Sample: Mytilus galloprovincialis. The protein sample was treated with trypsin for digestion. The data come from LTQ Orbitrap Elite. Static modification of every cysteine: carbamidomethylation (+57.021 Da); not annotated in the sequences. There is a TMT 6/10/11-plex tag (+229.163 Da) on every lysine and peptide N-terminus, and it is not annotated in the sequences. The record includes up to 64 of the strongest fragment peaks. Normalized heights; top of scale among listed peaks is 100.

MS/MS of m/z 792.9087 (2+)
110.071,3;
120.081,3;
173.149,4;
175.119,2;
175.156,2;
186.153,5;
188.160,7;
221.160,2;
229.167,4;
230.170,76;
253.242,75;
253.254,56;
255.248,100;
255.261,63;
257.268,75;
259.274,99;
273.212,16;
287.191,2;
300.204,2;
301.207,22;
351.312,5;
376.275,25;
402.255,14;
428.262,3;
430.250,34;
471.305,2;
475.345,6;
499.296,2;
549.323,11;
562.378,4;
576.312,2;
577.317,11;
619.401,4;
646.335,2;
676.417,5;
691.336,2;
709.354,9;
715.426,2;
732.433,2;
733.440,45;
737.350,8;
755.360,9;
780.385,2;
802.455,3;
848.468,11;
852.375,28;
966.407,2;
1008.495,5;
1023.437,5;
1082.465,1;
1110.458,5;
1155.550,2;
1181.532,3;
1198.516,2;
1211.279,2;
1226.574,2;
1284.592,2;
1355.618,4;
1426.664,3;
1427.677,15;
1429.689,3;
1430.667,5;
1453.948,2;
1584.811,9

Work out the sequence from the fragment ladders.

Neutral mass 1583.803 Da (precursor m/z 792.9087, 2+).

Starting from water plus a proton (19.018), the y series reads from the C-terminus:
y1 376.275: +357.257 = K(+229.16)
y2 475.345: +99.070 = V
y3 562.378: +87.033 = S
y4 619.401: +57.023 = G
y5 676.417: +57.016 = G
y6 733.440: +57.023 = G
y7 848.468: +115.028 = perhaps D
y8 1008.495: +160.027 = C(+57.02)
y9 1155.550: +147.055 = F
y10 1284.592: +129.042 = E
Last y ion to whole peptide (MH+): 300.22 = A with the terminal +229.16

b ladder, starting at 1.007 for a proton, read from the N-terminus:
b1 301.207: +300.200 = A with the terminal +229.16
b2 430.250: +129.043 = E
b3 577.317: +147.067 = F
b4 737.350: +160.033 = C(+57.02)
b5 852.375: +115.025 = perhaps D
b 966.407: +114.032 = perhaps N, or G + G
b 1023.437: +57.030 = G
b 1110.458: +87.021 = S
Delta (MH+ - H2O - last b): 456.34 = a gap that could be K(+229.16) + V

So far the sequence reads AEFC[115.025 Da]GGGSVK, with masses in place of the unread parts.

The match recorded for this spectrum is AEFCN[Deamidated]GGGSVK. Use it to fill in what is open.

115.025: N[Deamidated], 115.027 by calculation
Its calculated mass is 1583.802 Da, and the precursor gives 1583.803.

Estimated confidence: confident
What each peak is: {"whole tag": 230.170, "y6": 733.440, "b2": 430.250, "b5": 852.375, "y1": 376.275, "b1": 301.207, "a1": 273.212, "a2": 402.255, "b3": 577.317, "y7": 848.468, "a3": 549.323, "parent": 1584.811, "a4": 709.354, "b4": 737.350, "y2": 475.345, "y8": 1008.495, "b8": 1023.437, "b9": 1110.458, "y5": 676.417, "y3": 562.378, "y4": 619.401, "F immonium": 120.081, "b7": 966.407, "y10": 1284.592, "y6-18": 715.426, "y9": 1155.550}